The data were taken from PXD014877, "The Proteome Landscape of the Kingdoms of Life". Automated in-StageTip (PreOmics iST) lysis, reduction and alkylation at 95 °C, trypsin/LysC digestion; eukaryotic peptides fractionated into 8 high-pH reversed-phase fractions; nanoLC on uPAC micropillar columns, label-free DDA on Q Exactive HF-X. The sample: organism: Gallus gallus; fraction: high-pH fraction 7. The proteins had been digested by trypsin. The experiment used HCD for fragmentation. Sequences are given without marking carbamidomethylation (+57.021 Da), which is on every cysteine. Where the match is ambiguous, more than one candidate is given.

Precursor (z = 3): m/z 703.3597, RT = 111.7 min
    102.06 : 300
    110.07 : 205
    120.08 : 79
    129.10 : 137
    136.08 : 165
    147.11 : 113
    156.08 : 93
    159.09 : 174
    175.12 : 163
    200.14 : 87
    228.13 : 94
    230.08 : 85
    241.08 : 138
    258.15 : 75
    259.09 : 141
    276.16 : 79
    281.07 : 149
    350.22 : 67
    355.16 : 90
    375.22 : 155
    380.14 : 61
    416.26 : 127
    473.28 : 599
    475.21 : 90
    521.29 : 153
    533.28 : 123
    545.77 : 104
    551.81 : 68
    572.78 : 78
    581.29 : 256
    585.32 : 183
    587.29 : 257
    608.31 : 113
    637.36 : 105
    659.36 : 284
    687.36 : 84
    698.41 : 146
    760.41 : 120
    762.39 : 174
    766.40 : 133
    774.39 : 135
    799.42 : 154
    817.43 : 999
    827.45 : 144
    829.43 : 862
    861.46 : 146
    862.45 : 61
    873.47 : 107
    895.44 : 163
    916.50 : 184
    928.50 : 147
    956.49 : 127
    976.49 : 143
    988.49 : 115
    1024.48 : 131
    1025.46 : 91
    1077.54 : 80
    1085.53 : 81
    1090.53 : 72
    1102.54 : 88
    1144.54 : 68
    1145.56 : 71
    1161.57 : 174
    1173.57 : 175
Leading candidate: KVEEVLEEKEEEYVVEK
Assignment confidence: very strong, 99%
Molecular formula: C93H150N20O35; Explained intensity: 22%; Bonds covered: 11 of 16; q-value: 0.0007; Protein match: Chromo domain-containing protein (A0A3Q1LTV2); Position in protein: 9-25; Protein's organism: Bos taurus; Residues the ladder does not order: K1-V5, Y13-V14
Fragment matches:
102.06: immonium E
129.10: y1-H2O
136.08: immonium Y
147.11: y1
258.15: y2-H2O
276.16: y2
375.22: y3
585.32: b5
637.36: y5
698.41: b6
766.40: y6
827.45: b7
895.44: y7
928.50: a8
956.49: b8
1024.48: y8
Further peaks fit a co-eluting peptide: VIHGNPSGVDNAVSTWGGALR, 3+, precursor 703.03. Ions: y1 175.12, b3 350.22, y4 416.26, y5 473.28, y6 659.36, y7 760.41, b8 762.39, b9 861.46, b10 976.49, b11 1090.53, b12 1161.57